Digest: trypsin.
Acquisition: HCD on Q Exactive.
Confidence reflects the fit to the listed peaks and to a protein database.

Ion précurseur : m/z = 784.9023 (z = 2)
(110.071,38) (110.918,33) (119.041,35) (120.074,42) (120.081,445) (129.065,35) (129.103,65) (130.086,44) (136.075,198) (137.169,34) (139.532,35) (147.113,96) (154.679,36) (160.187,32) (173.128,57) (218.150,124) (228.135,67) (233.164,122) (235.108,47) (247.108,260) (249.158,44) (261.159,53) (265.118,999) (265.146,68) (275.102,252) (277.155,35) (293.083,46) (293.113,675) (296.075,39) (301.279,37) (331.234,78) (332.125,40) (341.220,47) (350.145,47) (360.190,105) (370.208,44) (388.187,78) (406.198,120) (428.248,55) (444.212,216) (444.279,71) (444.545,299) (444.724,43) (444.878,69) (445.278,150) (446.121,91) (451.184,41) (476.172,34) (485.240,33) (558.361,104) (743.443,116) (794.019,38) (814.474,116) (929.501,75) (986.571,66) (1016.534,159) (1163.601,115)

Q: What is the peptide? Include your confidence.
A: EYIFSDAGQLNLAK
Certainty: 99%

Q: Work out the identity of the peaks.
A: 147.113 (y1), 218.150 (y2), 331.234 (y3), 445.278 (y4), 558.361 (y5), 743.443 (y7), 814.474 (y8), 929.501 (y9), 1016.534 (y10), 1163.601 (y11), 293.113 (b2), 406.198 (b3), 129.103 (y1-H2O), 130.086 (y1-NH3), 428.248 (y4-NH3), 275.102 (b2-H2O), 388.187 (b3-H2O), 265.118 (a2), 129.065 (int. AG), 228.135 (int. LN), 233.164 (int. IF-CO), 235.108 (int. FS), 249.158 (int. YI-CO), 261.159 (int. IF), 277.155 (int. YI), 341.220 (int. LNL), 370.208 (int. AGQL), 120.081 (Imm-F), 136.075 (Imm-Y)

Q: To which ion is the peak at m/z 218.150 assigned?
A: m/z 218.150: y2, the last 2 residues (AK), charge 1+.

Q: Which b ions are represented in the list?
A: b2 and b3.